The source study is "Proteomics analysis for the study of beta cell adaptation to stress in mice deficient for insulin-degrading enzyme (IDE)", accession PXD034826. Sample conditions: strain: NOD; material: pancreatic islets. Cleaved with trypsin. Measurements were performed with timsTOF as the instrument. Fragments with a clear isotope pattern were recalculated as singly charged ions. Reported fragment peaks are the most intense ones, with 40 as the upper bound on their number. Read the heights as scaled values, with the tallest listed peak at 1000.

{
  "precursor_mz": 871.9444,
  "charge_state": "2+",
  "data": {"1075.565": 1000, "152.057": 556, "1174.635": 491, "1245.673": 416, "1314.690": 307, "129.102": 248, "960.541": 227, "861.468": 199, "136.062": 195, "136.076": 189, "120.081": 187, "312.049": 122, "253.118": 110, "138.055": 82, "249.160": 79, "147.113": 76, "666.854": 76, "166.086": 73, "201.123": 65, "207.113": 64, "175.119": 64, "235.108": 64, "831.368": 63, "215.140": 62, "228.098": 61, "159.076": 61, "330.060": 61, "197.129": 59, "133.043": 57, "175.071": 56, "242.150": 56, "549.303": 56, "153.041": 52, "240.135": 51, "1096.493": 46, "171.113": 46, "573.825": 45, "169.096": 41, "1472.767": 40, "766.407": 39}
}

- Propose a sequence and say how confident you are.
    RPLHSAQAVDVASASSF [high, 99%]

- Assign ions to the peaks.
  y1 = 166.086 | y2 = 253.118 | b8 = 861.468 | b9 = 960.541 | b10 = 1075.565 | b11 = 1174.635 | b12 = 1245.673 | b13^2 = 666.854 | y2-H2O = 235.108 | b13-H2O = 1314.690 | b15-H2O = 1472.767 | int. SA = 159.076 | int. AV = 171.113 | int. SS = 175.071 | F immonium = 120.081

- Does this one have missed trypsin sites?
  There are none.

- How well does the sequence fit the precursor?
  We calculate m/z 871.9446, so the error is -0.3 ppm.

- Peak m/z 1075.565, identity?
  m/z 1075.565: b10, the first 10 residues (RPLHSAQAVD), charge 1+.

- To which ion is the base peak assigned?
  Assignment for m/z 1075.565: b10, i.e. the first 10 residues (RPLHSAQAVD), charge 1+.